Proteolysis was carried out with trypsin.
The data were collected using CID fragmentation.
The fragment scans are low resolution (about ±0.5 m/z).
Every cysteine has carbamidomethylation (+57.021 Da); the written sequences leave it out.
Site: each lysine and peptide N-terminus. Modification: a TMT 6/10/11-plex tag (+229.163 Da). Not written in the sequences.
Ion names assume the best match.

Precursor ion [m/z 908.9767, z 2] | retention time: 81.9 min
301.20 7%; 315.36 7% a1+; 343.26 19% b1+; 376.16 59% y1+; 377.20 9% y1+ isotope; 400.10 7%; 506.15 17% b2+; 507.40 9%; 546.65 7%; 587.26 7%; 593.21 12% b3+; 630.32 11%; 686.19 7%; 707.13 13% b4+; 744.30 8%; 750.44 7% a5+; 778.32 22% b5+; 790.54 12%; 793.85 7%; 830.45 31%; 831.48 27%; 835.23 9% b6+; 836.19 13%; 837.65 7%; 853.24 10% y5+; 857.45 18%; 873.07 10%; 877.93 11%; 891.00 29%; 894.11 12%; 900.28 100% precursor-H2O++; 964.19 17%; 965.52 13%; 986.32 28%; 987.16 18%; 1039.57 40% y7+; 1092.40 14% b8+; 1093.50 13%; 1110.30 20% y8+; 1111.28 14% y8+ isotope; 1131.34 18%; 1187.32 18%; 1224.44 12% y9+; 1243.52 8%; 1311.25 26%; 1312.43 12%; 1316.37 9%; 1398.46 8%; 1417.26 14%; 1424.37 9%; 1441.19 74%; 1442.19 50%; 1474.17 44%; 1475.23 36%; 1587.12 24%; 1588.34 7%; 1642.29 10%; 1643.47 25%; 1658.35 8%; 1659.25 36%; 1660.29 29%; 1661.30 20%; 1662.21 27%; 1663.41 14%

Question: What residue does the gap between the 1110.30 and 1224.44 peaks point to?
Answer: The match is asparagine (N): gap 114.14, residue mass 114.04.

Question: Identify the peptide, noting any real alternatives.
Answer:
1) IYSNAGEQSFDK, 99%

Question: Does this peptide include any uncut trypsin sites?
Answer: It has none.

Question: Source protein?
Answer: Metabotropic glutamate receptor 5 (GRM5, P41594, Homo sapiens), residues 248 to 259 (shared; other genes: 1).

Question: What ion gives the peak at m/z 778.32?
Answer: The annotation at m/z 778.32 is b5+, which stands for the first 5 residues (IYSNA), charge 1+.